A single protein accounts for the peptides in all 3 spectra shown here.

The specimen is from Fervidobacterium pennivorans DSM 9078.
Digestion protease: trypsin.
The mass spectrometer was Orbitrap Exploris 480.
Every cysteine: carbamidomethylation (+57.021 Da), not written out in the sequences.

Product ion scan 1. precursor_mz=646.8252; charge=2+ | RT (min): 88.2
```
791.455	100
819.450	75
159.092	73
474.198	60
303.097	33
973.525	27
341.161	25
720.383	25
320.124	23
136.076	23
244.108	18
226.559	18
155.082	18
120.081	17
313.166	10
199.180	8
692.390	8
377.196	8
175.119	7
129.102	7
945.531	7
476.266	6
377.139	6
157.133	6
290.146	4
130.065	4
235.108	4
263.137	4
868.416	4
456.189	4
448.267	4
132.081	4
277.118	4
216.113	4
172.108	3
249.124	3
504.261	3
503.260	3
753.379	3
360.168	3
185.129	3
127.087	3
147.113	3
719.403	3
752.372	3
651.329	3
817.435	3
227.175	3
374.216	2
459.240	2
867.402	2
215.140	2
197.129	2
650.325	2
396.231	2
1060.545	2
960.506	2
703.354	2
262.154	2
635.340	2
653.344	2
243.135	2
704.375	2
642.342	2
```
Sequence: GYRVPFVPGWD (99%)
Ion assignments:
320.124 y2
474.198 y4
377.196 b3
476.266 b4
720.383 b6
819.450 b7
973.525 b9
456.189 y4-H2O
360.168 b3-NH3
703.354 b6-NH3
448.267 a4
692.390 a6
791.455 a7
945.531 a9
127.087 int PG-CO
155.082 int PG
197.129 int VP
216.113 int GW-CO
244.108 int GW
341.161 int PGW
120.081 Imm-F
136.076 Imm-Y
159.092 Imm-W

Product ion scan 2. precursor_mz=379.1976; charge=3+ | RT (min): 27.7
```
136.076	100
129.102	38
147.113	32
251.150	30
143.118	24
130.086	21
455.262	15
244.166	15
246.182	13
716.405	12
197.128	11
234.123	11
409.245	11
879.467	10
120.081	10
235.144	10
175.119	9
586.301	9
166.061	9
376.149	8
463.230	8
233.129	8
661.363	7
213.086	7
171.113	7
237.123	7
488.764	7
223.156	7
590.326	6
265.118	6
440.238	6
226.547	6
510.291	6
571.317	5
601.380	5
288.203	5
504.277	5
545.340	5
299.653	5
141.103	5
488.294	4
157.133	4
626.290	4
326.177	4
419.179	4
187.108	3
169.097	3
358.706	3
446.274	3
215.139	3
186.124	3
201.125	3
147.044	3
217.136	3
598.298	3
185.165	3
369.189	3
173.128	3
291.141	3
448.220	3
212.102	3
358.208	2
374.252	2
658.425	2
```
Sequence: LHPDYTYVK (99%)
Ion assignments:
147.113 y1
246.182 y2
409.245 y3
510.291 y4
251.150 b2
463.230 b4
626.290 b5
129.102 y1-H2O
130.086 y1-NH3
223.156 a2
598.298 a5
376.149 int PDY
136.076 Imm-Y

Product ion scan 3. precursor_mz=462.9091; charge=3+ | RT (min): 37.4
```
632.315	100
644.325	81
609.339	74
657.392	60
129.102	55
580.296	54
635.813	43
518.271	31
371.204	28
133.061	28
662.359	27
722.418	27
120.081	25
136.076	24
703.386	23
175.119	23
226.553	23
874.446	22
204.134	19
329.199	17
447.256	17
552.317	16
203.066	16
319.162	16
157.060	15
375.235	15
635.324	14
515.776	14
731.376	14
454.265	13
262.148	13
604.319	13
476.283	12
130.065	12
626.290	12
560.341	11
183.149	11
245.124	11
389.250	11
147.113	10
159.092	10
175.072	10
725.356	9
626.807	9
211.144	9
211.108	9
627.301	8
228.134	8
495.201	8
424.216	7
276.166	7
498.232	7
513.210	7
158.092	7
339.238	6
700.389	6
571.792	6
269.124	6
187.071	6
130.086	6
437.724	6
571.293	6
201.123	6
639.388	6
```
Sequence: VQERPDWTISR (99%)
Ion assignments:
175.119 y1
262.148 y2
375.235 y3
476.283 y4
662.359 y5
874.446 y7
437.724 y7++
515.776 y8++
580.296 y9++
644.325 y10++
228.134 b2
725.356 b6
158.092 y1-NH3
245.124 y2-NH3
571.293 y9-H2O++
635.324 y10-H2O++
635.813 y10-NH3++
211.108 b2-NH3
498.232 b8-NH3++
159.092 Imm-W
571.792 y9-H2O++ iso1

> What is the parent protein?
Isoleucine--tRNA ligase (ileS, Q9XDB4).

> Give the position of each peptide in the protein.
GYRVPFVPGWD (85-95), LHPDYTYVK (241-249), VQERPDWTISR (440-450).

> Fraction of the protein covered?
They account for 31 of the protein's 912 residues (3%).